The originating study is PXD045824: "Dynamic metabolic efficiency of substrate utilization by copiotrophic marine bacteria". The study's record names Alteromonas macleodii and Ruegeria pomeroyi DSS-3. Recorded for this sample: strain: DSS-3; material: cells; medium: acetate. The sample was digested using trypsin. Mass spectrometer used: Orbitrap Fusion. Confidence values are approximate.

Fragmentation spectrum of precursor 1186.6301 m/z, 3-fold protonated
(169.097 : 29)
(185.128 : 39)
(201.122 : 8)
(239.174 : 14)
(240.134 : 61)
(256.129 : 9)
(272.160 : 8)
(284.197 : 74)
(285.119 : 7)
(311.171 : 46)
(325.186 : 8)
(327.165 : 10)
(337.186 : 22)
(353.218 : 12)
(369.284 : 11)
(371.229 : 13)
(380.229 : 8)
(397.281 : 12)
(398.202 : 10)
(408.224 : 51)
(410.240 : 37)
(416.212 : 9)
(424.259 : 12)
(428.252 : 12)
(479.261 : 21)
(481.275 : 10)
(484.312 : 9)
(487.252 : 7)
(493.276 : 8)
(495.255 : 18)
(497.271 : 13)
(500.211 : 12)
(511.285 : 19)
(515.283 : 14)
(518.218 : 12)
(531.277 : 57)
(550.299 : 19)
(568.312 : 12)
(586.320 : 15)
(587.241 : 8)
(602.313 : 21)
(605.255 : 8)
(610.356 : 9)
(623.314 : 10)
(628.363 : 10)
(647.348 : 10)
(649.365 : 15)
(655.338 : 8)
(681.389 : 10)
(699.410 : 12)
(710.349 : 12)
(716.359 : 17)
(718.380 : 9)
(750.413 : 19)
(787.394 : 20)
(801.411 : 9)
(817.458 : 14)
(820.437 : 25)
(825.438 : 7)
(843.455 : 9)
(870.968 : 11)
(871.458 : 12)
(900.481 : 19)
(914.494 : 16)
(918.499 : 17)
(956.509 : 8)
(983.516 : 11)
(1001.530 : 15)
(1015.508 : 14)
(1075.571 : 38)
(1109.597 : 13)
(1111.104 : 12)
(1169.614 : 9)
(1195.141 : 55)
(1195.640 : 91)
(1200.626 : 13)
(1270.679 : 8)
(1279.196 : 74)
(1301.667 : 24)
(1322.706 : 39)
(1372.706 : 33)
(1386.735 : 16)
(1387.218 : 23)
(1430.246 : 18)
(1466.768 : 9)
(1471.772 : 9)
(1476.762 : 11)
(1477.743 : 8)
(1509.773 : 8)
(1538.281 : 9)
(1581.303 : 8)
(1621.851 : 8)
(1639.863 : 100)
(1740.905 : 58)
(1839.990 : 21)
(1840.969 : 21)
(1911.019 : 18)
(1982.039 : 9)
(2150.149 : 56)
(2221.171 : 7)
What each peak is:
* 169.097 = internal PA
* 185.128 = b2
* 201.122 = internal IS
* 240.134 = internal APA
* 256.129 = internal ASP
* 272.160 = internal AVT
* 284.197 = b3
* 311.171 = internal APAA
* 327.165 = internal ASPA
* 337.186 = internal PAPA
* 369.284 = a4
* 371.229 = internal AVIS
* 397.281 = b4
* 408.224 = internal PAPAA
* 410.240 = internal PAAAV
* 416.212 = y4-H2O
* 428.252 = internal KDIA
* 479.261 = internal PAAPAA
* 484.312 = b5
* 497.271 = internal PAVATG
* 511.285 = internal PAAAVT
* 531.277 = y5
* 602.313 = y6
* 610.356 = b7-H2O
* 628.363 = b7
* 681.389 = b8-H2O
* 699.410 = b8
* 716.359 = y7
* 787.394 = y8
* 820.437 = y17^2
* 825.438 = b10-H2O
* 843.455 = b10
* 870.968 = y18^2
* 900.481 = y9
* 914.494 = b11
* 983.516 = b12-H2O
* 1001.530 = b12
* 1015.508 = y10
* 1075.571 = y23^2
* 1111.104 = y24^2
* 1169.614 = b14
* 1195.141 = y26^2
* 1195.640 = y26^2 13C
* 1200.626 = y12
* 1270.679 = y28-NH3^2
* 1279.196 = y28^2
* 1301.667 = y13
* 1322.706 = y29^2
* 1372.706 = y14
* 1386.735 = y31^2
* 1430.246 = y32^2
* 1471.772 = y15
* 1581.303 = y36^2
* 1621.851 = y17-H2O
* 1639.863 = y17
* 1740.905 = y18
* 1839.990 = y19
* 1911.019 = y20
* 1982.039 = y21
* 2150.149 = y23
* 2221.171 = y24
Matches:
  LAVISGSASGASPAPAAPAAAVTPAVATGKDIANAPSAEK - very strong, 99%
PTMs: none; Elemental formula: C154H257N43O53; Explained intensity: 77%; Bond coverage: 28 of 39; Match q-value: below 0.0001; Protein match: Dihydrolipoyllysine-residue succinyltransferase component of 2-oxoglutarate dehydrogenase complex (sucB, Q5LXC8); Residues: 172-211; Taxon: Ruegeria pomeroyi; Stretches of unproven order: L1-A2, G6-S7, P13-A14, P15-A16, P18-A19, P24-A25, G29-K30, P36-K40